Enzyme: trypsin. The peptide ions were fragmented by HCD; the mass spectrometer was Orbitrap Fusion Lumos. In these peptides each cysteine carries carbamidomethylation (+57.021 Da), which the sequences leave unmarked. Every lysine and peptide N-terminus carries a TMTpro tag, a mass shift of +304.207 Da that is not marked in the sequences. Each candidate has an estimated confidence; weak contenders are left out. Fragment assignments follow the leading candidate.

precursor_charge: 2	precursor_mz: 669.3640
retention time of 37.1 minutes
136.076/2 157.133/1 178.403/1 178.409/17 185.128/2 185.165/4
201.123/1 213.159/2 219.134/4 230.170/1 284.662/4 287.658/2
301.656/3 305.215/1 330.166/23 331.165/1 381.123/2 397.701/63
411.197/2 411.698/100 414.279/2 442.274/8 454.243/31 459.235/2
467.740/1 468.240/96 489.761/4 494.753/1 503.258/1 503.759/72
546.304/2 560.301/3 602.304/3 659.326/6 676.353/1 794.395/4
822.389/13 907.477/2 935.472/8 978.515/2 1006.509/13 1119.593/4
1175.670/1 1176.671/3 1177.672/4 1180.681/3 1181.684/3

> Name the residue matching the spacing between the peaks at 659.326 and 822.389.
Difference 163.063, in line with tyrosine (Y) (residue mass 163.063).

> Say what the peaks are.
immonium Y	136.08
int(LA-CO)	157.13
int(LA)	185.13
int(LV-CO)	185.17
y2-H2O+	201.12
int(LV)	213.16
y2+	219.13
intact tag	305.22
int(CGY)	381.12
b4++	411.70
a1+	414.28
b1+	442.27
b5-H2O++	459.24
b5++	468.24
b6-H2O++	494.75
b6++	503.76
b7++	560.30
b2+	602.30
b3+	659.33
a4+	794.40
b4+	822.39
a5+	907.48
b5+	935.47
a6+	978.52
b6+	1006.51
b7+	1119.59

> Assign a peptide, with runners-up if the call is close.
HCGYLALVT
Certainty: high
Other contenders: none in contention

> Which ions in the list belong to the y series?
y2.

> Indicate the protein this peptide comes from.
ATP-dependent 6-phosphofructokinase, muscle type (PFKM, P08237), residues 211 to 219.

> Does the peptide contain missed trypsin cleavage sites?
Zero.